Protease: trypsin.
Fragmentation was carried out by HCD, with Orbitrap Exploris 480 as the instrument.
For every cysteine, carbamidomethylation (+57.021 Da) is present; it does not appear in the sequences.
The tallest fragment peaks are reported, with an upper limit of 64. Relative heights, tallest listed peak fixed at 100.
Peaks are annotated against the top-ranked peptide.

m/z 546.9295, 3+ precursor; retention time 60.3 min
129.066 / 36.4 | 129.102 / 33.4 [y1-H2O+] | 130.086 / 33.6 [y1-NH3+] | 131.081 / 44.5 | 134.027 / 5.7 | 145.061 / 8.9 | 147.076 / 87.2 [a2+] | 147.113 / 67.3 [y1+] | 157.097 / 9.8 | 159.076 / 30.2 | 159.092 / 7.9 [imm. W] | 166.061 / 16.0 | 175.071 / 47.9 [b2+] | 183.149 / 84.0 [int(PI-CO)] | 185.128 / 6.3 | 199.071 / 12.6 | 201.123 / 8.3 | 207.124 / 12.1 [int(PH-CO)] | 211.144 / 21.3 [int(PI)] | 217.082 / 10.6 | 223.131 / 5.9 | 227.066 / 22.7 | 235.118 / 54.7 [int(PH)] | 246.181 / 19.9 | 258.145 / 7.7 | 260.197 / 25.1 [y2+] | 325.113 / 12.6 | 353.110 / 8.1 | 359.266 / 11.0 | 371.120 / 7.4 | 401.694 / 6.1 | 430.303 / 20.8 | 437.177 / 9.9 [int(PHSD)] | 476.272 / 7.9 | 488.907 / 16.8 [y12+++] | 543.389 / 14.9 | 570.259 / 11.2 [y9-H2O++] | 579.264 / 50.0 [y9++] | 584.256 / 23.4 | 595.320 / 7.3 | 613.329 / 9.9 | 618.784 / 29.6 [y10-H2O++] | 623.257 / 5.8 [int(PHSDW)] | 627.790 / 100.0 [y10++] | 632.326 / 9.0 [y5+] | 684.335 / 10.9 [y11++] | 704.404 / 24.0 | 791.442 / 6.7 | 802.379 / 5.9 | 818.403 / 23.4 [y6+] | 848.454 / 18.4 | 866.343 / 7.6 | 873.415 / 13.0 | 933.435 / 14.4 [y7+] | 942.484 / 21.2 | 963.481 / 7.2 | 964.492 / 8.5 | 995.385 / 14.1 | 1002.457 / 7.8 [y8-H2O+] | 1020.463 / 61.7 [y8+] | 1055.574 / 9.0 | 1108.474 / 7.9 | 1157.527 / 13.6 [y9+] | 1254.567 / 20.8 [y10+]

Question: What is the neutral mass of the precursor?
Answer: Neutral mass = 3 × (m/z − 1.00728) = 1637.767 Da.

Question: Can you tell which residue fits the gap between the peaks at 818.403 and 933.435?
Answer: Peak-to-peak difference 115.032; matches aspartate (D), residue mass 115.027.

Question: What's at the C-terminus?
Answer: It is lysine (K).

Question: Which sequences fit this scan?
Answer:
* SSPIPHSDWNEELK: confident